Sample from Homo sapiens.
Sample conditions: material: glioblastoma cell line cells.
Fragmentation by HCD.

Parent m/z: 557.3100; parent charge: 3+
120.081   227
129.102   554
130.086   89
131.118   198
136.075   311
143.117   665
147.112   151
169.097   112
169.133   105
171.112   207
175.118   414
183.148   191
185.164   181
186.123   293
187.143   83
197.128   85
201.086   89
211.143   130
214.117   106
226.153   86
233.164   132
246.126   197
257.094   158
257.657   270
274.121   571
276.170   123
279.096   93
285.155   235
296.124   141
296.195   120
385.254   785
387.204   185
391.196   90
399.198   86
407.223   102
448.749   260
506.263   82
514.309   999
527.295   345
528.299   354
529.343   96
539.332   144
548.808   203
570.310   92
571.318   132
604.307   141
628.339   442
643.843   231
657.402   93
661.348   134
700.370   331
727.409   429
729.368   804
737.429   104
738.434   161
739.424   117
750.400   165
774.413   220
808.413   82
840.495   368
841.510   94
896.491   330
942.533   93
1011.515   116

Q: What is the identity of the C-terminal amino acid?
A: Arginine, written R.

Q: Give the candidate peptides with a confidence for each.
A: GINVFKDPVADPNKR
Est. probability: 0.90

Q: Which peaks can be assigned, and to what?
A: 120.08 = Imm-F, 143.12 = a2, 171.11 = b2, 175.12 = y1, 257.66 = y4++, 285.16 = b3, 391.20 = int. FKD, 448.75 = y8++, 506.26 = y9++, 514.31 = y4, 570.31 = y10++, 643.84 = y11++, 700.37 = y6, 750.40 = y13++, 774.41 = b7, 896.49 = y8, 1011.52 = y9